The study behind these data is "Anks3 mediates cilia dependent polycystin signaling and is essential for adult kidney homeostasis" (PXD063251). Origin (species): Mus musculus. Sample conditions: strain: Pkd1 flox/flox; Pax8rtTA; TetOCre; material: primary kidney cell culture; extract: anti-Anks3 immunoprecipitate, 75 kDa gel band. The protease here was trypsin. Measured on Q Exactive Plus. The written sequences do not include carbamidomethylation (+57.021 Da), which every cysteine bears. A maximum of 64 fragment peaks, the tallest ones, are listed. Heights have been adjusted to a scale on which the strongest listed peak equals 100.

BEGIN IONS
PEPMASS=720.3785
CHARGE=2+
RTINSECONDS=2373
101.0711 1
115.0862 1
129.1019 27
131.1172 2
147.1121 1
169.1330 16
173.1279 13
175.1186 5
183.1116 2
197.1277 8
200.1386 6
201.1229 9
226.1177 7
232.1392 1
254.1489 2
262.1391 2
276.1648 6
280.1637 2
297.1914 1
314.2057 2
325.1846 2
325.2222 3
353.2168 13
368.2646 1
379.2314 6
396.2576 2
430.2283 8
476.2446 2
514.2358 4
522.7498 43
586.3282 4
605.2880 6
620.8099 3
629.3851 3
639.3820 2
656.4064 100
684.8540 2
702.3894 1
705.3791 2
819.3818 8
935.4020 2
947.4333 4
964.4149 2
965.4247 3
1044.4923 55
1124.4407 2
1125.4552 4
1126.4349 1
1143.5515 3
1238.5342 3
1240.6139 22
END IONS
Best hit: AKPVPQVDEAETR, confident
Modified residues: none
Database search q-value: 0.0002
Protein's organism: Mus musculus
Termini: one end was not made by the enzyme
Residues whose order the peaks leave open: V7-D8, A10-E11
Annotation: 101.0711: imm. Q, 169.1330: PV-28 internal, 175.1186: y1, 183.1116: b2-17, 197.1277: PV internal, 200.1386: b2, 226.1177: PQ internal, 276.1648: y2, 280.1637: b3-17, 297.1914: b3, 325.1846: VPQ internal, 325.2222: KPV internal, 368.2646: a4, 379.2314: b4-17, 396.2576: b4, 476.2446: y4, 514.2358: y9-17^2, 522.7498: y9^2, 605.2880: y5, 620.8099: y11^2, 684.8540: y12^2, 819.3818: y7, 947.4333: y8, 1044.4923: y9, 1143.5515: y10, 1240.6139: y11